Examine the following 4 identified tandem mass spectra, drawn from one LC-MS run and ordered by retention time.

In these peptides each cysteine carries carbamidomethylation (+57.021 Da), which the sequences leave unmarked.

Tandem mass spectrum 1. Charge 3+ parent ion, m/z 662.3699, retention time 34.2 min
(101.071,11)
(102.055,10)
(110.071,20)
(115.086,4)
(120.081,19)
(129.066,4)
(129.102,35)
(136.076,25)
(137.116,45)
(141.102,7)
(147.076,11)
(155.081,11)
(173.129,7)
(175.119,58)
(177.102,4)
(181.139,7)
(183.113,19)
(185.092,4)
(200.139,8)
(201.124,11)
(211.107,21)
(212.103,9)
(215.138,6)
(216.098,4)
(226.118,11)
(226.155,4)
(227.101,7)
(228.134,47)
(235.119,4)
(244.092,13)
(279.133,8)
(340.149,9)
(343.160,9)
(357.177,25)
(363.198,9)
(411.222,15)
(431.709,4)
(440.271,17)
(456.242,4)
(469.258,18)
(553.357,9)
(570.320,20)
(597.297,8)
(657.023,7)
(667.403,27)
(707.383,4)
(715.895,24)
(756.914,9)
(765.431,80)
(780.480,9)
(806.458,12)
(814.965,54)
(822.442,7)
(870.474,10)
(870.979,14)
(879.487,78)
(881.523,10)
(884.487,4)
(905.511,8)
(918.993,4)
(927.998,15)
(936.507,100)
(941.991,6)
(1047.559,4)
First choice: INEVVTREYTINIHKR 0.99
Mass error: +1.2 ppm; Protein's organism: Homo sapiens
Assignments: y1 175.12, y3 440.27, y4 553.36, y5 667.40, y6 780.48, y7 881.52, y11++ 715.90, y12++ 765.43, y13++ 814.97, y14++ 879.49, y15++ 936.51, b2 228.13, b3 357.18, b4 456.24, y11-NH3++ 707.38, y12-NH3++ 756.91, y13-NH3++ 806.46, y14-H2O++ 870.47, y14-NH3++ 870.98, y15-NH3++ 928.00, b2-NH3 211.11, b3-NH3 340.15, a2 200.14, int. VT-CO 173.13, int. VT-H2O 183.11, int. VT 201.12, int. TI 215.14, int. NE-CO 216.10, int. NE 244.09, int. NEV 343.16, Imm-E 102.06, Imm-H 110.07, Imm-Y 136.08

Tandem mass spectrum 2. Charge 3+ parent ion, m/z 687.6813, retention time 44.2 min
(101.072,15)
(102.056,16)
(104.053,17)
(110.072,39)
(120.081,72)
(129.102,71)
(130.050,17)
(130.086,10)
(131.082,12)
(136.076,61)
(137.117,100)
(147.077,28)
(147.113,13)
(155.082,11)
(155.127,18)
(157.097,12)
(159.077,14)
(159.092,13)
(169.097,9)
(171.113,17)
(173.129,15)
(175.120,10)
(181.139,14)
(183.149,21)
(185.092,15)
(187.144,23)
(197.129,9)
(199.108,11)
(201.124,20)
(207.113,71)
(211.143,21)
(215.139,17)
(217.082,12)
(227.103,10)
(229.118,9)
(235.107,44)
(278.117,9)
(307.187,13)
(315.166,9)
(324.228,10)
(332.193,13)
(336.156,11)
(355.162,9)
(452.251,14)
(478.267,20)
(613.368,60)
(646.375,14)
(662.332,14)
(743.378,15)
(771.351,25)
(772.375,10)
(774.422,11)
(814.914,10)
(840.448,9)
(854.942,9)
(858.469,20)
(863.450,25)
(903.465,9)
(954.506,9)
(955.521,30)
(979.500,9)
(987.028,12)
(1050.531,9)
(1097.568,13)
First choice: SFTPPEKDGFPSGTPALNAK 0.90
Mass error: +0.3 ppm; Protein's organism: Homo sapiens
Assignments: y1 147.11, y3 332.19, y6 613.37, y6++ 307.19, y9 858.47, y10 955.52, y10++ 478.27, y16++ 814.91, y17++ 863.45, b2 235.11, b3 336.16, y1-H2O 129.10, y1-NH3 130.09, y2-NH3 201.12, y3-NH3 315.17, y9-H2O 840.45, a2 207.11, int. PPEK 452.25, Imm-E 102.06, Imm-F 120.08

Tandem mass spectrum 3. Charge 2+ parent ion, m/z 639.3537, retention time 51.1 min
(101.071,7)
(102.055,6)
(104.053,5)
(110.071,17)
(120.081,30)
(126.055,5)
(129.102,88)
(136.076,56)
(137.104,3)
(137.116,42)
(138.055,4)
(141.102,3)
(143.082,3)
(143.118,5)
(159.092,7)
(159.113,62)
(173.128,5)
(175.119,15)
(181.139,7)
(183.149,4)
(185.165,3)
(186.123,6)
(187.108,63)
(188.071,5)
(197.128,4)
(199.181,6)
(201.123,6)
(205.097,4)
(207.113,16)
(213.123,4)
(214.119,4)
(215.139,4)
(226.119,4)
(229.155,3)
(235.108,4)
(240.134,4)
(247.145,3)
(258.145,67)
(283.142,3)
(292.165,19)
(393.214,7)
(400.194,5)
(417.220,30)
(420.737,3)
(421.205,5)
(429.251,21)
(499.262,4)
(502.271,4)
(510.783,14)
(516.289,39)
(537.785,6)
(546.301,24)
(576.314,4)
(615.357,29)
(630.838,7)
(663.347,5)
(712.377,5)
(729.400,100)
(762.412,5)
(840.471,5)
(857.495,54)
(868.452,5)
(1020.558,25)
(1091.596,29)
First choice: SVAYKNVVGGQR 0.99
Mass error: +3.2 ppm; Protein's organism: Homo sapiens
Assignments: y1 175.12, y4 417.22, y5 516.29, y6 615.36, y7 729.40, y8 857.50, y8++ 429.25, y9 1020.56, y9++ 510.78, y10 1091.60, y10++ 546.30, b2 187.11, b3 258.15, b4 421.21, b6 663.35, b7 762.41, y4-NH3 400.19, y5-NH3 499.26, y7-NH3 712.38, y8-NH3 840.47, y8-NH3++ 420.74, y9-NH3++ 502.27, y10-NH3++ 537.79, b3-H2O 240.13, a2 159.11, a4 393.21, precursor-NH3++ 630.84, int. NV-CO 186.12, int. AY-CO 207.11, int. NV 214.12, int. AY 235.11, int. YK 292.17, Imm-Q 101.07, Imm-Y 136.08

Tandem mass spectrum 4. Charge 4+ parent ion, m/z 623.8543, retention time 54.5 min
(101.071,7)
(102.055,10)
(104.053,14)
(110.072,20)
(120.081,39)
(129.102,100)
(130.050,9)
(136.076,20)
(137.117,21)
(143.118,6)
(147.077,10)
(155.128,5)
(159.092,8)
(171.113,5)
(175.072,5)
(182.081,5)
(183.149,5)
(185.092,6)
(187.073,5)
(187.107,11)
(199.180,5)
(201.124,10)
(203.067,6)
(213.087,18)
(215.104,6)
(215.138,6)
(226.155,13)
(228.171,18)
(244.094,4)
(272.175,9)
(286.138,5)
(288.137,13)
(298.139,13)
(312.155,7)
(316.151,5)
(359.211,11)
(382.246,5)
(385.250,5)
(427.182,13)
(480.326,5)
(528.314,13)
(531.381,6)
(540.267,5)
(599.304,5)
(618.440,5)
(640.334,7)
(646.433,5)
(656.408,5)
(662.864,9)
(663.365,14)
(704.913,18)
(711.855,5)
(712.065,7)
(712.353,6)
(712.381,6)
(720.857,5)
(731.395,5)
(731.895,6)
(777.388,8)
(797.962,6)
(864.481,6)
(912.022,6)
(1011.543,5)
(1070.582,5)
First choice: VKMPDVDISVPKIEGDLKGPKVQ 0.99
Mass error: +6.5 ppm; Protein's organism: Homo sapiens
Assignments: y1 147.08, y5 528.31, y6 656.41, y7++ 385.25, y10 1070.58, y13++ 704.91, y15++ 797.96, y17++ 912.02, y20+++ 712.07, b2 228.17, b3 359.21, b19++ 1011.54, y1-NH3 130.05, int. GDL 286.14, int. DIS-H2O 298.14, int. PDV 312.16, int. DIS 316.15, int. GPKV 382.25, int. PDVD 427.18, int. PDVDI 540.27, int. PKIEGD 640.33, Imm-Q 101.07, Imm-E 102.06, Imm-M 104.05

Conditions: The sample comes from Homo sapiens. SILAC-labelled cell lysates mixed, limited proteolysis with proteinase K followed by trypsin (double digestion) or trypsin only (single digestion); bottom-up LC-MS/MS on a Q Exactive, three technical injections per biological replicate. Experimental condition: material: cell lysate; method: SILAC, Q Exactive; silac pair: MCF-10A vs MCF-7. The data were collected using HCD fragmentation.